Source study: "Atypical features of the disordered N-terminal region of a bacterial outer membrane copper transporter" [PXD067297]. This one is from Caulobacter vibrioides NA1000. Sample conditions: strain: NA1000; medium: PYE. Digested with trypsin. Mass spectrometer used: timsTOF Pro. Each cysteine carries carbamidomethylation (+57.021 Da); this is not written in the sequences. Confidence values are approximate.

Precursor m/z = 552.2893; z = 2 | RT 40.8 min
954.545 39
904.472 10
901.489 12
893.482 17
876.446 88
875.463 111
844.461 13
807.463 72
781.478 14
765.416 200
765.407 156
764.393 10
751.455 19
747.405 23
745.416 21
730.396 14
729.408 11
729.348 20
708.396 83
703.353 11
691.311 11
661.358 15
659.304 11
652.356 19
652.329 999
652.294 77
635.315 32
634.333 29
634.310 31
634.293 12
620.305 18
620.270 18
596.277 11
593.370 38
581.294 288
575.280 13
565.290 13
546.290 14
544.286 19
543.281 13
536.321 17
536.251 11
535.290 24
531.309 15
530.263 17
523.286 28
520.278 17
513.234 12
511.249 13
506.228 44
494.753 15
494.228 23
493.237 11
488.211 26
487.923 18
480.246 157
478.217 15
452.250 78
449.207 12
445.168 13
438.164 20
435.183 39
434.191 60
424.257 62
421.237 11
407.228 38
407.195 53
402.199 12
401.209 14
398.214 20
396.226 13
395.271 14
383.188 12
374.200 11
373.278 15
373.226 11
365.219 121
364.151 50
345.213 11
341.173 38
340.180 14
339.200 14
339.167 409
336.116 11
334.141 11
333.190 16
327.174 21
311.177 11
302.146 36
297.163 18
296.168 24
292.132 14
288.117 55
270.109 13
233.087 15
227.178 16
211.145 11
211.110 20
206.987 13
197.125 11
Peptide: [Gln->pyro-Glu]-QVQIATDFAK
ID confidence: very strong, 99%
Also possible: n/a
Molecular formula: C50H78N12O16
Calculated monoisotopic mass: 1102.5659 Da
Backbone bonds with an ion: 6 of 9
Protein: DUF1993 domain-containing protein (CCNA_03769, A0A0H3CD32)
Species: Caulobacter vibrioides
Neutral mass: 1102.564 Da
Peak identities: b2 at 211.110, int ATD-H2O at 270.109, int ATD at 288.117, int DFA at 334.141, b3 at 339.167, int TDF at 364.151, y3 at 365.219, a4 at 424.257, b4 at 452.250, y4 at 480.246, b5 at 523.286, precursor-H2O++ at 543.281, y5 at 581.294, y6 at 652.329, y7-H2O at 747.405, y7 at 765.416, y8-H2O at 875.463, y8-NH3 at 876.446, y8 at 893.482